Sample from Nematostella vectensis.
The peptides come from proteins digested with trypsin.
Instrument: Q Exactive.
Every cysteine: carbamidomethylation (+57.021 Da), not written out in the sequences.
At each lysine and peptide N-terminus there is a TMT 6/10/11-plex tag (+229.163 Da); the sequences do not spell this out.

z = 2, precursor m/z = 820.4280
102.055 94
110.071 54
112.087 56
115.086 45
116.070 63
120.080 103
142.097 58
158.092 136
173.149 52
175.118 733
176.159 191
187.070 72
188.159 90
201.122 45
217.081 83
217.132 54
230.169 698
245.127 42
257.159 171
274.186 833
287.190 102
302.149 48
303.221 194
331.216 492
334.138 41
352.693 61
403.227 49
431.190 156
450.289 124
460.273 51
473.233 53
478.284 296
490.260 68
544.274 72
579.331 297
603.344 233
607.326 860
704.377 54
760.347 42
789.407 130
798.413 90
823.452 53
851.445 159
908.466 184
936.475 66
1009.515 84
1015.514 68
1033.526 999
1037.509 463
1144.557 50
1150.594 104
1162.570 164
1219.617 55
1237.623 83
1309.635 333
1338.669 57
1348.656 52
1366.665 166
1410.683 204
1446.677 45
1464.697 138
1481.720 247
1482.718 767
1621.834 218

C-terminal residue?
Arginine, R.

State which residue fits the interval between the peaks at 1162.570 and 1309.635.
Peak-to-peak difference 147.065; matches phenylalanine (F), residue mass 147.068.

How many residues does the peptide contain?
The peptide has 12 residues.

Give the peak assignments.
102.06 = Imm-E; 112.09 = Imm-R-17; 120.08 = Imm-F; 158.09 = y1-17; 175.12 = y1; 187.07 = GE internal; 201.12 = IS internal; 217.08 = SE internal; 217.13 = PF-28 internal; 230.17 = tag ion; 245.13 = PF internal; 257.16 = y2-17; 274.19 = y2; 302.15 = PFG internal; 303.22 = a1; 331.22 = b1; 334.14 = FGE internal; 403.23 = y3; 431.19 = EPFG internal; 450.29 = a2; 460.27 = b2-18; 473.23 = y4-17; 478.28 = b2; 490.26 = y4; 544.27 = PFGEI internal; 579.33 = a3; 603.34 = y5; 607.33 = b3; 704.38 = b4; 789.41 = y7; 823.45 = a5; 851.45 = b5; 908.47 = b6; 936.48 = y8; 1009.52 = a7; 1015.51 = y9-18; 1033.53 = y9; 1037.51 = b7; 1144.56 = y10-18; 1150.59 = b8; 1162.57 = y10; 1219.62 = b9-18; 1237.62 = b9; 1309.64 = y11; 1338.67 = a10; 1348.66 = b10-18; 1366.67 = b10

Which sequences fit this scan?
TFEPFGEISEVR
Match confidence: near certain

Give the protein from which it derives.
RRM domain-containing protein (NEMVEDRAFT_v1g133070, A7SUY1), residues 106 to 117.

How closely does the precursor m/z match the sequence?
The error is -2.5 ppm, given a calculated m/z of 820.4301.

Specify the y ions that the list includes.
y1, y2, y3, y4, y5, y7, y8, y9, y10 and y11.